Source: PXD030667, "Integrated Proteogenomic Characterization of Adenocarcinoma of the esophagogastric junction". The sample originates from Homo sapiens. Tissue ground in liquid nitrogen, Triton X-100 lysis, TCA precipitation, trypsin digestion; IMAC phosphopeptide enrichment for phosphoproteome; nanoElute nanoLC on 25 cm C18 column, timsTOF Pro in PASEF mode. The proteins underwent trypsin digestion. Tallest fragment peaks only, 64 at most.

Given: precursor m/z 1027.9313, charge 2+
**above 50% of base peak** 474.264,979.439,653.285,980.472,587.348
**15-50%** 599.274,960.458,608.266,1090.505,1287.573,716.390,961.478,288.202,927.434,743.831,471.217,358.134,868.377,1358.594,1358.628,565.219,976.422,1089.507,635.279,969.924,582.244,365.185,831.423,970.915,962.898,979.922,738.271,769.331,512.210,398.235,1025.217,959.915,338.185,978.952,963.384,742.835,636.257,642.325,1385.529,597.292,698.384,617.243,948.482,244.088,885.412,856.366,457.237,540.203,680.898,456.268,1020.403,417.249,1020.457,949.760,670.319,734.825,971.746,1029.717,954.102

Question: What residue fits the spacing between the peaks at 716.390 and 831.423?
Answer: Gap of 115.033 observed, consistent with residue mass 115.027 for aspartate (D).

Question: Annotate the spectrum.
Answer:
288.202 y_2+
358.134 int(NEN)
417.249 y_3+
457.237 y_4-NH3+
471.217 b_4+
474.264 y_4+
582.244 b_5-NH3+
587.348 y_5+
599.274 b_5+
653.285 b_6-NH3+
670.319 b_6+
698.384 y_6-H2O+
716.390 y_6+
743.831 y_13-H3PO4++
831.423 y_7+
868.377 b_8-H3PO4+
960.458 y_8+
1089.507 y_9+
1287.573 y_11-H3PO4+
1358.594 y_12-H3PO4+
1385.529 y_11+

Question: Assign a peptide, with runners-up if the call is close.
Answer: LNENQAS[+79.9663]EEEDELGELR - 99%

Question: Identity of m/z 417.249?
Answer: Identity of m/z 417.249: y_3+ - the last 3 residues (ELR), charge 1+.

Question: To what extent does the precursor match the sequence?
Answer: Error +0.2 ppm vs. calculated m/z 1027.9311.